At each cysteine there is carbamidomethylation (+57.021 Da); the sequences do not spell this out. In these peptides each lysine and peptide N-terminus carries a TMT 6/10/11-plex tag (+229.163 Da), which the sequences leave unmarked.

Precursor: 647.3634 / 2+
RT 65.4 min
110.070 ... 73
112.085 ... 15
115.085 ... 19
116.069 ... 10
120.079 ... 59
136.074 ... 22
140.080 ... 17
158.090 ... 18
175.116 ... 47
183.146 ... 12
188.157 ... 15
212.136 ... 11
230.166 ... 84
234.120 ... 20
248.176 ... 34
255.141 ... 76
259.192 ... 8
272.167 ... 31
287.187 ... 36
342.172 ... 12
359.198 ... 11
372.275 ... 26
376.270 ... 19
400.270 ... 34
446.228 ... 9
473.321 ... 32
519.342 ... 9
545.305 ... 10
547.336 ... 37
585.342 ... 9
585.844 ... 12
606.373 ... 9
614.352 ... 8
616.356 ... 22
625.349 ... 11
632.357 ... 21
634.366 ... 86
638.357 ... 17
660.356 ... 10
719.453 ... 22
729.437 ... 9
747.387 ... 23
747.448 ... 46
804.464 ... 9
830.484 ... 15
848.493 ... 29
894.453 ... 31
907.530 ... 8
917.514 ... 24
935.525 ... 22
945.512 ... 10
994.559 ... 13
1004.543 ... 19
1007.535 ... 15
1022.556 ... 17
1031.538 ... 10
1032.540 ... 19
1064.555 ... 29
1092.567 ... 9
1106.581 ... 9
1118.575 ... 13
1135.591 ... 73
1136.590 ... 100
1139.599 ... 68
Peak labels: y1 +R (175.116); y2 +P (272.167); y3 +S (359.198); y4 +S (446.228); y6 +LT (660.356); y7 +S (747.387); y8 +F (894.453); y9 +L (1007.535); b1 +G (287.187); b2 +L (400.270); b3 +F (547.336); b4 +S (634.366); b5 +L (747.448); b6 +T (848.493); b7 +S (935.525); b8 +S (1022.556); y1-17 (158.090); y2-17 (255.141); y3-17 (342.172); b4-18 (616.356); b5-18 (729.437); b6-18 (830.484); b7-18 (917.514); b8-18 (1004.543); a1 (259.192); a2 (372.275); a3 (519.342); a4 (606.373); a5 (719.453); a7 (907.530); a8 (994.559); precursor-18^2 (638.357); imm R-17 (112.085); imm F (120.079); tag ion (230.166)
Proposed peptides:
  GLFSLTSSPR: near certain
PTMs: only the fixed ones
Formula: C55[13C]4H97N14[15N]O17
Theoretical neutral mass: 1292.7291 Da
Cleavages seen: 9 of 9
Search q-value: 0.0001
Taxon: Mus musculus
Measured neutral mass: 1292.712 Da
Stretches of unproven order: none

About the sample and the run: The specimen is from Mus musculus. The sample: run type: fraction series; material: striatum; mixed conditions: vehicle + L-dopa and sitagliptin + L-dopa; fraction: fraction 01. Peptides were produced with trypsin as the protease. Fragment spectra were generated by HCD and measured on Orbitrap Exploris 240.